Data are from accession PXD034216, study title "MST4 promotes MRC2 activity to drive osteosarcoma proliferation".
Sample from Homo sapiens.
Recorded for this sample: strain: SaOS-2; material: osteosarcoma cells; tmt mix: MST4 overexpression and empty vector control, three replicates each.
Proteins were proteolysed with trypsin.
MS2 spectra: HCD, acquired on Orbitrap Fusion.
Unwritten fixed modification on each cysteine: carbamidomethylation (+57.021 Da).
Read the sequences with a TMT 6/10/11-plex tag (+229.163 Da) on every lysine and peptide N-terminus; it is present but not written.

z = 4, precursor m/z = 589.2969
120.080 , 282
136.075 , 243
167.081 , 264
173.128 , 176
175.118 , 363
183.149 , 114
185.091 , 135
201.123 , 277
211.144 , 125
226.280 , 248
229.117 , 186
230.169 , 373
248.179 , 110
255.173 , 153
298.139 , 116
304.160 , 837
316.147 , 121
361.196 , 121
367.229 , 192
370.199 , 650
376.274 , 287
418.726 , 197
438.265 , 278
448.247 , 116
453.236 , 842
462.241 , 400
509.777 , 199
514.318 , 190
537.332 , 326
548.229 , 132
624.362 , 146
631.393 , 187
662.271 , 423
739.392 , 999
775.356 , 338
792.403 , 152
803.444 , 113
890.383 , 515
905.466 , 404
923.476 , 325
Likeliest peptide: HAVSDPSILDSLDLNEDER [0.99]
Molecular formula: C96[13C]4H161N26[15N]O38
Precursor error: -0.7 ppm
Explained intensity: 80%
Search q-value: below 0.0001
Protein's organism: Homo sapiens
Peak annotations:
m/z 175.12: y1+
m/z 304.16: y2+
m/z 548.23: y4+
m/z 662.27: y5+
m/z 775.36: y6+
m/z 890.38: y7+
m/z 367.23: b1+
m/z 438.27: b2+
m/z 537.33: b3+
m/z 624.36: b4+
m/z 739.39: b5+
m/z 370.20: b5++
m/z 418.73: b6++
m/z 923.48: b7+
m/z 462.24: b7++
m/z 361.20: b5-H2O++
m/z 905.47: b7-H2O+
m/z 453.24: b7-H2O++
m/z 509.78: b8-H2O++
m/z 167.08: int(PS-H2O)
m/z 173.13: int(SI-CO)
m/z 185.09: int(PS)
m/z 201.12: int(SI)
m/z 229.12: int(LD)
m/z 298.14: int(LDS-H2O)
m/z 316.15: int(LDS)
m/z 230.17: intact tag